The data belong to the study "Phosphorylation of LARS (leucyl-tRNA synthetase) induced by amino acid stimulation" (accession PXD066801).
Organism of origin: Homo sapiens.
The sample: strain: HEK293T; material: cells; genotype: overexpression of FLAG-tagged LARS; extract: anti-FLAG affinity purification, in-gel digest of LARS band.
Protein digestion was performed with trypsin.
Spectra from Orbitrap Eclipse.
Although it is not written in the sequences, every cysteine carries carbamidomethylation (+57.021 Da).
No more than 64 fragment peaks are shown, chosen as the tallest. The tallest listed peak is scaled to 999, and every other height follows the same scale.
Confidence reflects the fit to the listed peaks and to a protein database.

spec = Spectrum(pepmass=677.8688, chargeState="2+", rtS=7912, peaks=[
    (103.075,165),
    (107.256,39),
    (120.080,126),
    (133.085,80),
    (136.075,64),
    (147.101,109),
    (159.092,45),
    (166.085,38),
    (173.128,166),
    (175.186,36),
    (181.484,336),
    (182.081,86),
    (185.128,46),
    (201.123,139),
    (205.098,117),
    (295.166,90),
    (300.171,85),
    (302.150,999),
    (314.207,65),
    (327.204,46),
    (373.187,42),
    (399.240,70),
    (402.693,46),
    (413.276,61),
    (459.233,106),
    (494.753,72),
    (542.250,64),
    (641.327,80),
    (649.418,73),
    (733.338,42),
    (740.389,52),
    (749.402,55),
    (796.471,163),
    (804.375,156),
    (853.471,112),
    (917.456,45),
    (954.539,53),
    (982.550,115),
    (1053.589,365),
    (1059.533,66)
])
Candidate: SLLVVHFWAPW
Confidence in the match: firm
Formula: C70H95N15O13
Protein match: Glutaredoxin-3 (GLRX3, O76003)
Residues: 32-42
Measured neutral mass: 1353.723 Da
What each peak is: y2 (302.150), b9 (1053.589), a2 (173.128), b7 (796.471), b2 (201.123), imm. F (120.080), y1 (205.098), b8 (982.550), b3 (314.207), int(HFWA) (542.250), b4 (413.276), imm. W (159.092), y3 (373.187)